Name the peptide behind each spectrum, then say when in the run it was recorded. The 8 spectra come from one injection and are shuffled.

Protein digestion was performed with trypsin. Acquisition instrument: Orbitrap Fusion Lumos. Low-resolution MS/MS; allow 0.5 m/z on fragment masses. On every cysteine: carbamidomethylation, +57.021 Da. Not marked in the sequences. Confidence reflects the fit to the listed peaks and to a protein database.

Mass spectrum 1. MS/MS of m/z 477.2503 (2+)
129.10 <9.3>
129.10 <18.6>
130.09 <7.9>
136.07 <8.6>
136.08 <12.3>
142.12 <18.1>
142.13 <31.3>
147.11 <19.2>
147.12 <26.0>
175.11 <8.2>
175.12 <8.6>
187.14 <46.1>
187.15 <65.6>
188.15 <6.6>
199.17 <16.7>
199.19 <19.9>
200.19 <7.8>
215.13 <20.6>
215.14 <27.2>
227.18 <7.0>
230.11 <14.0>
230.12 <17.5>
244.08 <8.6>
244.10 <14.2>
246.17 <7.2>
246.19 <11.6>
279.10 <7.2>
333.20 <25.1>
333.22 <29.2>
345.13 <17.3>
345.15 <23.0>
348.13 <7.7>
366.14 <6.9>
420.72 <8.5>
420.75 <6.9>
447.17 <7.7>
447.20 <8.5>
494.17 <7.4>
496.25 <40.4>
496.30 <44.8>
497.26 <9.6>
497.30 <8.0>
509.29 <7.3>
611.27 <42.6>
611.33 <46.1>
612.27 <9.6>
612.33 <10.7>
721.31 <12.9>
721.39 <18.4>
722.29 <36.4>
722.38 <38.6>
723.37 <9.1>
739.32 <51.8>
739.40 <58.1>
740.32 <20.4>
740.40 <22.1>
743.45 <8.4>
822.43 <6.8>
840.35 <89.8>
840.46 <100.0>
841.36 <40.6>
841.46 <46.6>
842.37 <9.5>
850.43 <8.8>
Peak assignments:
147.12 y1
246.19 y2
333.22 y3
496.30 y4
611.33 y5
739.40 y6
840.46 y7
420.72 y7 2+
215.14 b2
129.10 y1-H2O
721.39 y6-H2O
822.43 y7-H2O
187.15 a2
136.08 imm Y
497.26 y4 iso1
612.27 y5 iso1
740.32 y6 iso1
841.36 y7 iso1
Rank 1: ITQDYSVK [confident, 99%]
Elution time: 32.6 minutes

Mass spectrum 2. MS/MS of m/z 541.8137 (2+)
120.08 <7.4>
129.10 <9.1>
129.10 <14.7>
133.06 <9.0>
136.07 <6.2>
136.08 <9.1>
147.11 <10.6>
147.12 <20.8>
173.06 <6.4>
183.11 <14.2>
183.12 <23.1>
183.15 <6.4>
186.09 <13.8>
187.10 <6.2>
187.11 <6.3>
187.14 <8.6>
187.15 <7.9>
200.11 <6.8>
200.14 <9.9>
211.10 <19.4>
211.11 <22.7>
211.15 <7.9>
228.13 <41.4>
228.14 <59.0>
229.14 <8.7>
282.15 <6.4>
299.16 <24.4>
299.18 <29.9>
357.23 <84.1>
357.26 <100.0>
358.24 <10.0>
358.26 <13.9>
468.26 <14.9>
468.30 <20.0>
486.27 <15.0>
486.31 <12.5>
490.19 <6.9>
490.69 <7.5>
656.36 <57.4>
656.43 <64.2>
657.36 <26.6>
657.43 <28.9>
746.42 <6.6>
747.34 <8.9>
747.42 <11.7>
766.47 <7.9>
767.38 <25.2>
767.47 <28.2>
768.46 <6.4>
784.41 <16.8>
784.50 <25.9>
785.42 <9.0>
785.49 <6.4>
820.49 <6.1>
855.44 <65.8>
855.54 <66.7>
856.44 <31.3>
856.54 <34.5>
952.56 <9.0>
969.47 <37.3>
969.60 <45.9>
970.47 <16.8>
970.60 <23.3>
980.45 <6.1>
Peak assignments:
147.12 y1
357.26 y3
486.27 y4
656.43 y6
784.50 y7
855.54 y8
969.60 y9
228.14 b2
299.18 b3
129.10 y1-H2O
468.30 y4-H2O
766.47 y7-H2O
767.47 y7-NH3
952.56 y9-NH3
211.11 b2-NH3
282.15 b3-NH3
200.14 a2
358.24 y3 iso1
657.36 y6 iso1
768.46 y7-NH3 iso1
785.42 y7 iso1
856.44 y8 iso1
970.47 y9 iso1
Rank 1: INAQGIEPLK [confident, 99%]
Elution time: 47.0 minutes

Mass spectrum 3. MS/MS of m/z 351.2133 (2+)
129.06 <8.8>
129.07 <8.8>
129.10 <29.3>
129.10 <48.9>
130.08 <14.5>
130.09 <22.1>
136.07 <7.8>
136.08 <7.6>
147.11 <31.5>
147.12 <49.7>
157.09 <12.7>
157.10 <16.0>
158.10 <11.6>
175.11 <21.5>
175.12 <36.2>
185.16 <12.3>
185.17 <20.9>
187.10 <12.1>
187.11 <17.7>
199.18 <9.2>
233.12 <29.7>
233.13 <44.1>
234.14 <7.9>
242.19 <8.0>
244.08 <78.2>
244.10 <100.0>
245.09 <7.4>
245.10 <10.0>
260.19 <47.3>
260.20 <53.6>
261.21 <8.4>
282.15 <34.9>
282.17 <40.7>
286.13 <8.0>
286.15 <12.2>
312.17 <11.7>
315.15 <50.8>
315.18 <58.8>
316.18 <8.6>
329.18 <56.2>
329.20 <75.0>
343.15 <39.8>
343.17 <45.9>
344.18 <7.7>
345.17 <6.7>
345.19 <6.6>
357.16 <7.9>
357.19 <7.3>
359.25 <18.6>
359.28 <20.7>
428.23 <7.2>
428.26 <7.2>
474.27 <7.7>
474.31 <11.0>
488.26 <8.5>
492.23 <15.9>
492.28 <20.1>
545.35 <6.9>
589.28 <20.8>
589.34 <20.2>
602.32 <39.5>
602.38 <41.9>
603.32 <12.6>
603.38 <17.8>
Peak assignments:
147.12 y1
260.20 y2
359.28 y3
474.31 y4
545.35 y5
602.38 y6
157.10 b2
343.17 b4
242.19 y2-H2O
129.10 a2
603.32 y6 iso1
Rank 1: VGADVLK [confident, 99%]
Elution time: 36.0 minutes

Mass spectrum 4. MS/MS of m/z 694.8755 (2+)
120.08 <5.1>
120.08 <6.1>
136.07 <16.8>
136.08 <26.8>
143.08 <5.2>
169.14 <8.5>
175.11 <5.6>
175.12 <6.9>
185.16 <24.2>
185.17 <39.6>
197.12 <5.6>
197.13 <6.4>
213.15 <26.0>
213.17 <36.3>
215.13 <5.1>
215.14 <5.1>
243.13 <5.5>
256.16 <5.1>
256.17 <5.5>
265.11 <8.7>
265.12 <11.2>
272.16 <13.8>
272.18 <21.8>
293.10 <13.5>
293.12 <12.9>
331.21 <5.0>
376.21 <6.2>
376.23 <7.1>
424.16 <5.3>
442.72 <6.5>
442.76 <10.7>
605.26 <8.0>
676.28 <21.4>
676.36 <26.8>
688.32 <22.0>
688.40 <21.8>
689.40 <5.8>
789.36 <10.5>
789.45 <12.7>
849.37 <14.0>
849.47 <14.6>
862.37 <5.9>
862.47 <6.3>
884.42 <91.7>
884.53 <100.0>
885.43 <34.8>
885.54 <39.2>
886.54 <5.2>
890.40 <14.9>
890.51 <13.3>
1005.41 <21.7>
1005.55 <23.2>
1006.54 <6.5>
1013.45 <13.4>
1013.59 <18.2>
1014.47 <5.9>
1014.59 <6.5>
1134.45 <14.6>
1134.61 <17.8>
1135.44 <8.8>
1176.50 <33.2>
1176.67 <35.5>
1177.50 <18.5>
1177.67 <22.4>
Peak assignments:
175.12 y1
272.18 y2
688.32 y6
884.53 y8
442.76 y8 2+
1013.59 y9
1176.67 y10
213.17 b2
376.23 b3
185.17 a2
136.08 imm Y
885.43 y8 iso1
1014.47 y9 iso1
1177.50 y10 iso1
Rank 1: VIYEPVTSVEPR [confident, 99%]
Elution time: 53.3 minutes

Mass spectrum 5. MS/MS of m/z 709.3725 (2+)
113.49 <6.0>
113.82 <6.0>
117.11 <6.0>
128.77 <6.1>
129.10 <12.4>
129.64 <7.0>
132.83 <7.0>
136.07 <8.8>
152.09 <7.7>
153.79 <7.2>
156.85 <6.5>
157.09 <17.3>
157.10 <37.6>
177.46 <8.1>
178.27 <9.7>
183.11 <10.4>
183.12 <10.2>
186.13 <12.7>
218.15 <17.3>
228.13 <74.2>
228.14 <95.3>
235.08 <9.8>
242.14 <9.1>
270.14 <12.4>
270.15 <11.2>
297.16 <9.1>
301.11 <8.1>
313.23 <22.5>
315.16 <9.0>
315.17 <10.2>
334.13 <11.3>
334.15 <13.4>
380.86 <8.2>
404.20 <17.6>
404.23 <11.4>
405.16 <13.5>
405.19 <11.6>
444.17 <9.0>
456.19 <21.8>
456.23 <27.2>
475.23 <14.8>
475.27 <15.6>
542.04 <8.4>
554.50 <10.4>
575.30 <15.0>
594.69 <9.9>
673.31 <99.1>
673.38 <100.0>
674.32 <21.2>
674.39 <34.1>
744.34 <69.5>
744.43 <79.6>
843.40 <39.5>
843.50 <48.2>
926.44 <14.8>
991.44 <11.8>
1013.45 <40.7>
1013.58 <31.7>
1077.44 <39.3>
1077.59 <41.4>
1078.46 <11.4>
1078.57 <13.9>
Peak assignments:
218.15 y2
404.20 y4
475.27 y5
673.38 y7
744.43 y8
843.50 y9
1077.59 y11
157.10 b2
228.14 b3
575.30 b6
315.17 y3-H2O
313.23 a4
129.10 a2 or y1-H2O
1078.46 y11 iso1
Rank 1: VGALSM(+15.99)VAPTAADAK [confident, 99%]
Elution time: 45.2 minutes

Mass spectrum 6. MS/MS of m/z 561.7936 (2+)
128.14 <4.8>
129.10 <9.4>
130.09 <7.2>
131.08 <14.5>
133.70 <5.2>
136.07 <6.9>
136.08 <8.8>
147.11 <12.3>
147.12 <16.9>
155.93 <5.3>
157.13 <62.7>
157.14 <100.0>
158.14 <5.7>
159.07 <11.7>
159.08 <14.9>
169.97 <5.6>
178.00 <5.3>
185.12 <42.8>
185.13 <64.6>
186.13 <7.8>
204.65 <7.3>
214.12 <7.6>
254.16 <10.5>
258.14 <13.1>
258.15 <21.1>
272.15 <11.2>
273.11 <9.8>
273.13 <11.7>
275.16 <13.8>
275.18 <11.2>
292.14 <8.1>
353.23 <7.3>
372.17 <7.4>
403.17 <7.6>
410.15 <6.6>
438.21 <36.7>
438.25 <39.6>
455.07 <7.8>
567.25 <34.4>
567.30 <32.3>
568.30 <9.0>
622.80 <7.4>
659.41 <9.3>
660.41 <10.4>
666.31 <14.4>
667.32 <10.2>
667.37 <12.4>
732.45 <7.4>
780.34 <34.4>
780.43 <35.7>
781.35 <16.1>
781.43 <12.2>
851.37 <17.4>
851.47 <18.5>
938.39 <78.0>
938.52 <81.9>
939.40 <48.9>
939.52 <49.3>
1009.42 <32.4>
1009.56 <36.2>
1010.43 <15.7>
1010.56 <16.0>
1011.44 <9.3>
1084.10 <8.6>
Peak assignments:
147.12 y1
275.16 y2
438.25 y3
567.25 y4
666.31 y5
780.43 y6
851.47 y7
938.52 y8
1009.56 y9
185.13 b2
272.15 b3
129.10 y1-H2O
258.15 y2-NH3
254.16 b3-H2O
157.14 a2
136.08 imm Y
781.35 y6 iso1
939.40 y8 iso1
1010.43 y9 iso1
Rank 1: LASANVEYQK [confident, 99%]
Elution time: 33.3 minutes

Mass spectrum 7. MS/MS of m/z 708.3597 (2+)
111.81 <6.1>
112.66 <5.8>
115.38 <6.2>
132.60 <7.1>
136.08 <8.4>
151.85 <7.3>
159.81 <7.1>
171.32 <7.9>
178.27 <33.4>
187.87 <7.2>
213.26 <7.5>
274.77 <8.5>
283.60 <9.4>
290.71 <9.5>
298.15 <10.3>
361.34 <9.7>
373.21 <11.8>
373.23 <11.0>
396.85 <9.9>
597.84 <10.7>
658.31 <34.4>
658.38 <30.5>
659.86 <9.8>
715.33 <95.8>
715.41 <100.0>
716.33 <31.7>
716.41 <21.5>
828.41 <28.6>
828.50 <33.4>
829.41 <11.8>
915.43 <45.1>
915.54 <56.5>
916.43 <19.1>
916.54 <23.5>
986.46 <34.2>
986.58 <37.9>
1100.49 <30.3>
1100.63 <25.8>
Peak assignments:
373.21 y3
658.31 y6
715.41 y7
828.50 y8
915.54 y9
986.58 y10
1100.49 y11
298.15 b3-H2O
716.33 y7 iso1
829.41 y8 iso1
916.43 y9 iso1
Rank 1: DSLNASLGPTSPTR [confident, 99%]
Elution time: 46.9 minutes

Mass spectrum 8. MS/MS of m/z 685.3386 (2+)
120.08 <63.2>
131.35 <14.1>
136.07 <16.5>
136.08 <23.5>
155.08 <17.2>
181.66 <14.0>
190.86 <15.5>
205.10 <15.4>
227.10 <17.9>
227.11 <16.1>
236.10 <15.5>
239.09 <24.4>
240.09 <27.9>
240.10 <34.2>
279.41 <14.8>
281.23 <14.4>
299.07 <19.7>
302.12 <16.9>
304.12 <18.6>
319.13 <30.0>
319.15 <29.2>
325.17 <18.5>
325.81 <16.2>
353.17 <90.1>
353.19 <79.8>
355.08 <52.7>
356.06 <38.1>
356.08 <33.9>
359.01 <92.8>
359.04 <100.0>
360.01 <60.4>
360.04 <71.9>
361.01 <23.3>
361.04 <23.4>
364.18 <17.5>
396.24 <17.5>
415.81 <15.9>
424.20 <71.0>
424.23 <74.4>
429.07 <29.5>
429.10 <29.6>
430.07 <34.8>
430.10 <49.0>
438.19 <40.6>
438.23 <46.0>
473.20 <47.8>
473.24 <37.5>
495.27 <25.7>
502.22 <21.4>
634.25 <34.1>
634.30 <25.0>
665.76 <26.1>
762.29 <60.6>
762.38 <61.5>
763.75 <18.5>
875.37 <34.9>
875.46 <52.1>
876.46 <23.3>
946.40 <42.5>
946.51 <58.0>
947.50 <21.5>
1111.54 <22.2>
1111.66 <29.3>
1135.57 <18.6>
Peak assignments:
634.25 y5
762.38 y6
875.46 y7
438.23 y7 2+
946.51 y8
240.10 b2
353.17 b3
424.23 b4
495.27 b5
502.22 y4-NH3
325.17 a3
396.24 a4
876.46 y7 iso1
947.50 y8 iso1
Rank 1: (-17.03)-QQLAALQDDTQR [confident, 99%]
Elution time: 60.0 minutes